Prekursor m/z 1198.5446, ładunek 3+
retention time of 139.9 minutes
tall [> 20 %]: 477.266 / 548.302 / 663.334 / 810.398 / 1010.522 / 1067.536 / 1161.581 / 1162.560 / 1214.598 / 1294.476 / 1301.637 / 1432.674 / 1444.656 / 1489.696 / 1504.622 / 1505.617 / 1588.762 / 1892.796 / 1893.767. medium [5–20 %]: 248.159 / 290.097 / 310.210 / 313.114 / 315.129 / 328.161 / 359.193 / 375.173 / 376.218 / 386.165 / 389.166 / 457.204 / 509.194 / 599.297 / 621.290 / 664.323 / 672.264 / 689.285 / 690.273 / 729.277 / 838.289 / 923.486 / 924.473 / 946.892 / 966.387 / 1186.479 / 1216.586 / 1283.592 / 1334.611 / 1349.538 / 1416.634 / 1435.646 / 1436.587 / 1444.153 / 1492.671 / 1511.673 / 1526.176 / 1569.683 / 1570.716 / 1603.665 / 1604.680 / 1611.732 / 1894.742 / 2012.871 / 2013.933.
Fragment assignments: y14 at 1489.696, y10 at 1067.536, y12 at 1301.637, y5 at 548.302, b12 at 1294.476, y11 at 1214.598, y7 at 810.398, y15 at 1588.762, y4 at 477.266, y6 at 663.334, y27++ iso1 at 1444.656, b18 at 1892.796, y9 at 1010.522, b14 iso1 at 1505.617, y13 at 1432.674, b14 at 1504.622, y8 at 923.486, b15 iso1 at 1604.680, y2 at 248.159, b5 at 457.204, b15 at 1603.665, y3-NH3 at 359.193, y24++ at 1283.592, y27++ at 1444.153, int. SSD at 290.097, y3 at 376.218, int. ANE at 315.129, b7-H2O at 689.285, b4 at 328.161, int. AANE at 386.165, int. VSSD at 389.166, int. PIV at 310.210, b7-NH3 at 690.273, y27-NH3++ at 1435.646, y11-NH3++ at 599.297
Best candidate: AAANESYGYTEDPIVSSDIVGMSFGSLFDATQTK with a sodium ion in place of a proton (+21.982 Da) (unlocalised)
Match confidence: 90%
Source protein: Glyceraldehyde-3-phosphate dehydrogenase (gapC, Q8DVV3)
Residues: 266-299
Protein's organism: Streptococcus mutans
Measured neutral mass: 3592.612 Da

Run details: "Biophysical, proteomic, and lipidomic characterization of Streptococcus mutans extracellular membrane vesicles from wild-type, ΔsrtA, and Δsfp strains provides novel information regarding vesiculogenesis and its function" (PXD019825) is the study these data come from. The sample is from Streptococcus mutans serotype C. Sample conditions: material: cytoplasmic membrane; medium: Terleckyj defined medium; genotype: sfp deletion. The protease here was trypsin. Measured on Q Exactive HF.